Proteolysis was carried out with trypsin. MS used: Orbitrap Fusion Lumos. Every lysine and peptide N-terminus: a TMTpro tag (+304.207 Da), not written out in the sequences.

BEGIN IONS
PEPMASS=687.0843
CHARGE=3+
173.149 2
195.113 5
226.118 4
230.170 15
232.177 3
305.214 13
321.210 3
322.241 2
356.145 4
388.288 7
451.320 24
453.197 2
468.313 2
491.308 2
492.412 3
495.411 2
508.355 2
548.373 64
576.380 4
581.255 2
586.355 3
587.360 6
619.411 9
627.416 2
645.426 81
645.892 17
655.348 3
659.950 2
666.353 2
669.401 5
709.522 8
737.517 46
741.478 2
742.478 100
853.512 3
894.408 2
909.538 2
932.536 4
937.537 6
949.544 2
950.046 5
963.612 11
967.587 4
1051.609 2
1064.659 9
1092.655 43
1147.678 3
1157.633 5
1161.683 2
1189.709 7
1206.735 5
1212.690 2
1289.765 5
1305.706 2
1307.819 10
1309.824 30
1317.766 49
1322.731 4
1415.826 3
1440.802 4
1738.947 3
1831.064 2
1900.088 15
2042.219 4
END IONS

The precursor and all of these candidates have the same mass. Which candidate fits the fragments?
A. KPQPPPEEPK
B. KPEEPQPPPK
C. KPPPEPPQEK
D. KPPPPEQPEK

B, sequence KPEEPQPPPK. Matched b and y ions per candidate: 4 for A, 11 for B, 3 for C and 3 for D.

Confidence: firm, 99%
Peak assignments: 195.113 internal PP, 226.118 internal PQ, 305.214 cleaved tag, 356.145 internal PEE, 451.320 y1, 453.197 internal PEEP, 548.373 y2, 581.255 internal PEEPQ, 586.355 b5-H2O++, 627.416 y3-H2O, 645.426 y3, 709.522 a1, 737.517 b1, 742.478 y4, 853.512 y5-NH3, 963.612 b3, 967.587 y6, 1064.659 a4, 1092.655 b4, 1189.709 b5, 1289.765 a6, 1305.706 y9-NH3, 1317.766 b6, 1322.731 y9